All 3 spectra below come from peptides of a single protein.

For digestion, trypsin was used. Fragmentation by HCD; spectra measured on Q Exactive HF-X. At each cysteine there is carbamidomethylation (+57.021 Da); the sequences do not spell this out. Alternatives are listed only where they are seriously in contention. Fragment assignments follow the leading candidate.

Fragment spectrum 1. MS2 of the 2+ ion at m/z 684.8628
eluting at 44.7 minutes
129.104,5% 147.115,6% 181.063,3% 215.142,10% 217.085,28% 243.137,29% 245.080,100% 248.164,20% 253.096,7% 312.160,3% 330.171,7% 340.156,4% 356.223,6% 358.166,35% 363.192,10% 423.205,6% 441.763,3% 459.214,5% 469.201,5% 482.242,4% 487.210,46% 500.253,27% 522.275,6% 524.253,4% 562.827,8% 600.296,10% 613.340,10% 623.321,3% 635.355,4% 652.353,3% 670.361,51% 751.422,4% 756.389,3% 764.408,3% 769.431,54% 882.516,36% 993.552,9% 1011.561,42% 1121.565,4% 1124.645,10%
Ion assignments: 147.115 -> y1; 248.164 -> y2; 363.192 -> y3; 500.253 -> y4; 613.340 -> y5; 670.361 -> y6; 769.431 -> y7; 882.516 -> y8; 441.763 -> y8²⁺; 1011.561 -> y9; 1124.645 -> y10; 562.827 -> y10²⁺; 245.080 -> b2; 358.166 -> b3; 487.210 -> b4; 600.296 -> b5; 756.389 -> b7; 1121.565 -> b10; 129.104 -> y1-H2O; 482.242 -> y4-H2O; 652.353 -> y6-H2O; 751.422 -> y7-H2O; 993.552 -> y9-H2O; 340.156 -> b3-H2O; 469.201 -> b4-H2O; 217.085 -> a2; 330.171 -> a3; 459.214 -> a4; 215.142 -> EI-CO internal; 243.137 -> EI internal; 253.096 -> HD internal; 356.223 -> IEI internal; 423.205 -> GIHD internal
Assignment: DEIEIVGIHDTK [confident]

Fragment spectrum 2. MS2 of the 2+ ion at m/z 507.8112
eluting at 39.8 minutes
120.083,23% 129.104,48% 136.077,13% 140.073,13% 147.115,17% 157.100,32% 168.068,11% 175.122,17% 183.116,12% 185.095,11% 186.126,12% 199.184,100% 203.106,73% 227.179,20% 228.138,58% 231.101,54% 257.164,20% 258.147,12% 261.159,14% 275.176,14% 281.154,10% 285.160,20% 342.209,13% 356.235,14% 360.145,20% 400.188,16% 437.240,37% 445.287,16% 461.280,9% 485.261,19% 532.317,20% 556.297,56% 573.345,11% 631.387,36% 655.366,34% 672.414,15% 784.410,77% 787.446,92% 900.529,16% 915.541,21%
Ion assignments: 147.115 -> y1; 261.159 -> y2; 461.280 -> y4; 532.317 -> y5; 631.387 -> y6; 915.541 -> y10; 157.100 -> b2; 228.138 -> b3; 285.160 -> b4; 356.235 -> y3-H2O; 258.147 -> y5-NH3²⁺; 129.104 -> a2; 257.164 -> a4
Assignment: VGAGVVASINK [confident]
Probably co-isolated: IIDVQGIQK [z=2] - 227.179 -> b2; 275.176 -> y2; 342.209 -> b3; 445.287 -> y4; 573.345 -> y5; 672.414 -> y6; 787.446 -> y7; 900.529 -> y8

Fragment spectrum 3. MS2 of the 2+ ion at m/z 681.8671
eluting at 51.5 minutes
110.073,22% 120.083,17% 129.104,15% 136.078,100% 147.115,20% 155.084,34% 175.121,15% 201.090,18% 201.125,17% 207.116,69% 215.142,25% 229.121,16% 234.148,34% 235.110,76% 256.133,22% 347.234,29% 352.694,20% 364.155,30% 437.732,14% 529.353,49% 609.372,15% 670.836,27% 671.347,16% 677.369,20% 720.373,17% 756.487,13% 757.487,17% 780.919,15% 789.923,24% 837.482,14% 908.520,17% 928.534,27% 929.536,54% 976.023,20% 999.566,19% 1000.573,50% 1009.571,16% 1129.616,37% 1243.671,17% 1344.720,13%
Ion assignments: 175.121 -> y1; 529.353 -> y5; 756.487 -> y7; 928.534 -> y9; 999.566 -> y10; 235.110 -> b2; 364.155 -> b3; 207.116 -> a2; 136.078 -> imm. Y
Assignment: YAEAGDNIGALLR [confident]

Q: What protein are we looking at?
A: Elongation factor Tu (tuf, A0A1D2KGU1, Brochothrix thermosphacta).

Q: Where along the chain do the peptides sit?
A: DEIEIVGIHDTK (241-252), YAEAGDNIGALLR (268-280), VGAGVVASINK (384-394).

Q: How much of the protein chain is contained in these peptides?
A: 9% of the sequence (36 out of 394 residues).